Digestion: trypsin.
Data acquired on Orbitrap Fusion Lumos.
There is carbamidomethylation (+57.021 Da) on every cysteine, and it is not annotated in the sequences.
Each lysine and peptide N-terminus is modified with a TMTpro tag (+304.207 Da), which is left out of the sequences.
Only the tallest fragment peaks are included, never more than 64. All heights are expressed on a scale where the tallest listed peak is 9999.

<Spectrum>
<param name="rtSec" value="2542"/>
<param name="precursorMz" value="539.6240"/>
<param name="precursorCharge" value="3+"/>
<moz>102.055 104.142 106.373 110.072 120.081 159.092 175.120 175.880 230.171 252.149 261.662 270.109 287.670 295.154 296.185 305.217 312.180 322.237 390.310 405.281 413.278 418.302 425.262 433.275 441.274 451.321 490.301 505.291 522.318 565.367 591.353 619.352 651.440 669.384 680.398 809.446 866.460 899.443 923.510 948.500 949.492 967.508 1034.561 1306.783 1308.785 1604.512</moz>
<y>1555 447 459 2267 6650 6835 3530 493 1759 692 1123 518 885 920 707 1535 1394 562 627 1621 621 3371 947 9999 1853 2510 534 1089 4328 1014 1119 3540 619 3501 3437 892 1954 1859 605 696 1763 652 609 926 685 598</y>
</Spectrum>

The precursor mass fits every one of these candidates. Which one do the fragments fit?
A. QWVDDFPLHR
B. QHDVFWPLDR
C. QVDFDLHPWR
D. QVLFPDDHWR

QWVDDFPLHR, choice A. Tally of matched b and y ions: 9 for A, 2 for B, 2 for C and 2 for D.

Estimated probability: 0.99
Identified fragments: 110.072 -> Imm-H | 120.081 -> Imm-F | 159.092 -> Imm-W | 175.120 -> y1 | 261.662 -> y4(2+) | 295.154 -> y2-17 | 305.217 -> intact tag | 312.180 -> y2 | 405.281 -> a1 | 425.262 -> y3 | 433.275 -> b1 | 505.291 -> y4-17 | 522.318 -> y4 | 591.353 -> a2 | 619.352 -> b2 | 669.384 -> y5 | 899.443 -> y7